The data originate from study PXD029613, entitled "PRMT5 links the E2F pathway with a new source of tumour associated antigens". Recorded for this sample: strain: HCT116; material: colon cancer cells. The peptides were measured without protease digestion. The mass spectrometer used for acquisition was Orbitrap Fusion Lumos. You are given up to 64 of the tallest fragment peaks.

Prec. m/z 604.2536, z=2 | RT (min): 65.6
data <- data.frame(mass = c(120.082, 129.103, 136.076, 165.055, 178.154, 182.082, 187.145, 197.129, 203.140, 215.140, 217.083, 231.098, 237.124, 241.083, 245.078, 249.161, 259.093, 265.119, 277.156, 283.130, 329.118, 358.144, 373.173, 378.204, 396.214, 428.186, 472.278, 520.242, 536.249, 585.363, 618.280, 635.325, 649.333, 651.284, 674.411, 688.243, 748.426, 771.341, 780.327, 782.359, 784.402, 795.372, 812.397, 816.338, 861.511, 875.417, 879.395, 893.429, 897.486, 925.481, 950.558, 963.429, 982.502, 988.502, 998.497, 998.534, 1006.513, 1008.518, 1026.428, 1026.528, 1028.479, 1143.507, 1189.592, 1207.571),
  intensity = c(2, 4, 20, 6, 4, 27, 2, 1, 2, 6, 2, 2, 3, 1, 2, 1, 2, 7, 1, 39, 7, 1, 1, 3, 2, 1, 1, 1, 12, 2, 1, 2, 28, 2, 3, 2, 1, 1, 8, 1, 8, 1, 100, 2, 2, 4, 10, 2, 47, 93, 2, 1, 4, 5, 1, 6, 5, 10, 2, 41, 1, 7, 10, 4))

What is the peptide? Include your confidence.
DEKFMEVM[Oxidation]Y
Confidence: near certain

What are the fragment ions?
[(182.082, "y1"), (329.118, "y2"), (428.186, "y3"), (963.429, "y7"), (245.078, "b2"), (373.173, "b3"), (520.242, "b4"), (651.284, "b5"), (780.327, "b6"), (879.395, "b7"), (1026.428, "b8"), (265.119, "y2-CH4SO"), (771.341, "y6-CH4SO"), (1028.479, "y8-CH4SO"), (217.083, "a2"), (120.082, "immonium F"), (136.076, "immonium Y")]

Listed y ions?
y1, y2, y3 and y7.

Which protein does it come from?
Endothelin-converting enzyme 1 (ECE1, P42892), residues 414 to 422.

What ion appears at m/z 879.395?
m/z 879.395 represents b7, namely the first 7 residues (DEKFMEV), charge 1+.